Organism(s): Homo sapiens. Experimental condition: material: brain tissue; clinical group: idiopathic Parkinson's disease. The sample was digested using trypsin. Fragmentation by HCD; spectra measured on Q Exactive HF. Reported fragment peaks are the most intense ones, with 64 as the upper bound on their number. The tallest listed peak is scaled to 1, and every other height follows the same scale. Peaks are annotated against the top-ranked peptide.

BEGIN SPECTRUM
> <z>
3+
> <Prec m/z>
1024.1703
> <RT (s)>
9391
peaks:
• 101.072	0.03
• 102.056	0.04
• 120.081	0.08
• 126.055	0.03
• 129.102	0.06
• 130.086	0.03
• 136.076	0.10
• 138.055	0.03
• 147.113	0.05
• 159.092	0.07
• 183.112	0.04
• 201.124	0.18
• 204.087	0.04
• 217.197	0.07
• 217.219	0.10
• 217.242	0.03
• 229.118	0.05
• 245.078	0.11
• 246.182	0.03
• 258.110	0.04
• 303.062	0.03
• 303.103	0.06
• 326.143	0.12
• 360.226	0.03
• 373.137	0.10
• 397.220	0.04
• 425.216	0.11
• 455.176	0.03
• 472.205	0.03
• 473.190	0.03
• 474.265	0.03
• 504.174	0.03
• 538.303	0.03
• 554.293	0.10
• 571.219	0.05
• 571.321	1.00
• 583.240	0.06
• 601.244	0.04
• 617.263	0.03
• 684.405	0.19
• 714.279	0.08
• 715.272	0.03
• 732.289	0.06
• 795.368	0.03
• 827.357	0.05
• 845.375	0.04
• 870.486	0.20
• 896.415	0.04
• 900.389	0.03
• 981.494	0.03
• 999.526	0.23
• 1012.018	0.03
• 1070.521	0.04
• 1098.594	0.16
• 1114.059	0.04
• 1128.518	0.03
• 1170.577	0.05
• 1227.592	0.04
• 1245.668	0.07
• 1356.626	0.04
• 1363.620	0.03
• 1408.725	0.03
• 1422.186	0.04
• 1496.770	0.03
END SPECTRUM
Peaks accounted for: {"101.07": "imm(Q)", "102.06": "a1", "120.08": "imm(F)", "129.10": "y1-H2O", "130.09": "y1-NH3", "136.08": "imm(Y)", "147.11": "y1", "159.09": "imm(W)", "201.12": "a2", "229.12": "b2", "245.08": "int. DE", "246.18": "y2", "258.11": "int. EQ", "360.23": "y3", "373.14": "int. DEQ", "425.22": "int. PNNV", "455.18": "b4-H2O", "472.21": "int. VDEQ", "473.19": "b4", "474.27": "y4", "504.17": "int. DEQM", "554.29": "y5-NH3", "571.32": "y5", "583.24": "b5-H2O", "601.24": "b5", "684.41": "y6", "714.28": "b6-H2O", "732.29": "b6", "827.36": "b7-H2O", "845.38": "b7", "870.49": "y7", "999.53": "y8", "1098.59": "y9", "1245.67": "y10", "1408.73": "y11"}
Assignment: EVDEQMLSVQSKNSSYFVEWIPNNVK 0.99
PTMs: none | Elemental formula: C136H208N34O45S | Precursor error: +4.5 ppm | Intensity explained: 74% | Bonds covered: 16 of 25 | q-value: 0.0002 | Source protein: Tubulin beta-4A chain (TUBB4A, P04350) | Location: 325-350 | Neutral mass: 3069.489 Da